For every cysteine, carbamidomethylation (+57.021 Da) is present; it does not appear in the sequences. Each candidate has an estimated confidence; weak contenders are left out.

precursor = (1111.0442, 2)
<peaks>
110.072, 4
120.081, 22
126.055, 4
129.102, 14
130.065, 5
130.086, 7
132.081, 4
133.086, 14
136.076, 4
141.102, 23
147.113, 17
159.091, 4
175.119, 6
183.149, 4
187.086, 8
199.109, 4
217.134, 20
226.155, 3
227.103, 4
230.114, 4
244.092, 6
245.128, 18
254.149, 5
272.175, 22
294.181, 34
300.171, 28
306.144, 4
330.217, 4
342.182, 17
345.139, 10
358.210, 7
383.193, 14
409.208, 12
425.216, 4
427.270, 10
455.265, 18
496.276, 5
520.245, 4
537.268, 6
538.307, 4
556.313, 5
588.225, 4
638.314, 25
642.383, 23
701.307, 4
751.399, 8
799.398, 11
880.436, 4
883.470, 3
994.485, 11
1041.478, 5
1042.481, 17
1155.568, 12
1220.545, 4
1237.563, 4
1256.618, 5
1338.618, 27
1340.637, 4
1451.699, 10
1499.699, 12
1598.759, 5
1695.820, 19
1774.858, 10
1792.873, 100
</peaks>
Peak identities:
- 147.11: y1+ +K
- 294.18: y2+ +F
- 409.21: y3+ +D
- 537.27: y4+ +Q
- 638.31: y5+ +T
- 751.40: y6+ +I
- 880.44: y7+ +E
- 994.49: y8+ +N
- 1237.56: y10+ +QD
- 1338.62: y11+ +T
- 1451.70: y12+ +I
- 1598.76: y13+ +F
- 1695.82: y14+ +P
- 1792.87: y15+ +P
- 300.17: b2+ +LW
- 883.47: b7+
- 129.10: y1-H2O+
- 130.09: y1-NH3+
- 520.25: y4-NH3+
- 1220.55: y10-NH3+
- 1774.86: y15-H2O+
- 272.18: a2+
- 199.11: internal-EP-CO
- 217.13: internal-PF-CO
- 227.10: internal-EP
- 230.11: internal-TQ
- 244.09: internal-QD
- 245.13: internal-PF
- 342.18: internal-PPF
- 345.14: internal-TQD
- 358.21: internal-PFI
- 455.27: internal-PPFI
- 556.31: internal-PPFIT
- 120.08: imm(F)
- 159.09: imm(W)
Sequence: LWEPPFITQDNEITQDFK, probability 99%
Calculated mass: 2220.0739 Da
Error: -0.0 ppm
Matched intensity: 69%
Taxon: Spodoptera frugiperda
Neutral mass: 2220.074 Da

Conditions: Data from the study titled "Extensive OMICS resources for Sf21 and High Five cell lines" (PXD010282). The study's record names Spodoptera frugiperda and Trichoplusia ni. Experimental condition: strain: Sf21; material: cells; extract: tryptic peptides, high pH reversed-phase prefractionated; method: MaxQuant Andromeda peak list, HCD FTMS. The protein sample was treated with trypsin for digestion. Fragments with a clear isotope pattern were recalculated as singly charged ions.